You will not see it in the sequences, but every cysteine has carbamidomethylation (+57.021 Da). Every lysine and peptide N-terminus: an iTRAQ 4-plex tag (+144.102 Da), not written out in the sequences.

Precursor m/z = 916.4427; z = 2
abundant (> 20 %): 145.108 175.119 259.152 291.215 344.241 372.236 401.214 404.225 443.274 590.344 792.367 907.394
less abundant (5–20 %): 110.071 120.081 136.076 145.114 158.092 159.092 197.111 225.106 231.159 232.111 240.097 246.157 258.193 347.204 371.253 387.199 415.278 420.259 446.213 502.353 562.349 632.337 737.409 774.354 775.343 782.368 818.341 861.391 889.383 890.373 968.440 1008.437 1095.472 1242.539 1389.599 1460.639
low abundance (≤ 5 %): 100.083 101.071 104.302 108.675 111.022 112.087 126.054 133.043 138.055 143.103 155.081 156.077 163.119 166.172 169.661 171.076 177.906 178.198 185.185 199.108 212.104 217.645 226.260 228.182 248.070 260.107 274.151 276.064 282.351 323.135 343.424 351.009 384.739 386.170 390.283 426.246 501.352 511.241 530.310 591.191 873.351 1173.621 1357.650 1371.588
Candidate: NIAFFSTN[+0.9840]CVEGTAR
How sure: 0.99
PTMs: deamidation on N8; Formula: C76[13C]3H122N21[15N]O26S; Calculated monoisotopic mass: 1830.8692 Da; Error: +0.9 ppm; Explained intensity: 70%; From protein: Sodium/potassium-transporting ATPase subunit alpha-1 (Atp1a1, Q8VDN2); Position in protein: 241-255; Organism: Mus musculus; Neutral mass: 1830.871 Da; Stretches of unproven order: V10-E11
Peaks accounted for: 112.09 is imm(R-NH3) | 120.08 is imm(F) | 133.04 is imm(C(cam)) | 145.11 is cleaved tag | 158.09 is y1-NH3+ | 175.12 is y1+ | 231.16 is a1+ | 232.11 is internal-CV-CO | 246.16 is y2+ | 248.07 is internal-N[+0.9840]C-CO | 259.15 is b1+ | 260.11 is internal-CV | 276.06 is internal-N[+0.9840]C | 344.24 is a2+ | 347.20 is y3+ | 372.24 is b2+ | 387.20 is y4-NH3+ | 404.23 is y4+ | 415.28 is a3+ | 426.25 is b3-NH3+ | 443.27 is b3+ | 562.35 is a4+ | 590.34 is b4+ | 632.34 is y6+ | 737.41 is b5+ | 774.35 is y7-H2O+ | 775.34 is y7-NH3+ | 792.37 is y7+ | 889.38 is y8-H2O+ | 890.37 is y8-NH3+ | 907.39 is y8+ | 1008.44 is y9+ | 1095.47 is y10+ | 1242.54 is y11+ | 1371.59 is y12-H2O+ | 1389.60 is y12+ | 1460.64 is y13+

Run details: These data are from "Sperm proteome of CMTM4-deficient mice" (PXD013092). The specimen is from Mus musculus. Sample details: material: sperm; itraq mix: Cmtm4 knockout and wild type. Enzymatic digestion was performed using trypsin. Analysis was carried out on Q Exactive.